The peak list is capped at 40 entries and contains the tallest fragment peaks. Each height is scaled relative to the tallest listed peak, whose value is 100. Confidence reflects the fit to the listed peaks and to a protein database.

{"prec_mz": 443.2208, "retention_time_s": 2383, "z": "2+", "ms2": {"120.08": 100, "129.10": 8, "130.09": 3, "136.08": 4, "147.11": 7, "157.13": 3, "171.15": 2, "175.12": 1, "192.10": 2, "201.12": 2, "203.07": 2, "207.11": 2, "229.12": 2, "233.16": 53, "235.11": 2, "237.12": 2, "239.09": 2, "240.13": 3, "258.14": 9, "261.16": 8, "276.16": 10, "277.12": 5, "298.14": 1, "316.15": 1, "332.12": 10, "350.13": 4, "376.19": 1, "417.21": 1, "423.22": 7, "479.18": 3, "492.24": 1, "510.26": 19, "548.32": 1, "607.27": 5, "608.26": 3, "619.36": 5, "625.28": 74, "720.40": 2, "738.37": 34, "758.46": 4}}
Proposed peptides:
  FLDSFEK	moderate
  FIDSFEK	very low
Measured neutral mass: 884.427 Da
Peak assignments (best match): 120.08: imm(F), 625.28: y(5), 233.16: a(2), 738.37: y(6), 510.26: y(4), 276.16: y(2), 332.12: int(DSF-H2O), 258.14: y(2)-H2O, 261.16: b(2), 129.10: y(1)-H2O, 423.22: y(3), 147.11: y(1), 607.27: y(5)-H2O, 277.12: int(FE), 350.13: int(DSF), 479.18: int(DSFE), 130.09: y(1)-NH3, 608.26: y(5)-NH3, 201.12: int(LD-CO), 235.11: int(SF), 207.11: int(SF-CO), 229.12: int(LD), 203.07: int(DS), 316.15: int(LDS), 298.14: int(LDS-H2O), 376.19: b(3), 492.24: y(4)-H2O

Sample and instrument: Biological source: Homo sapiens. Fragmentation | HCD.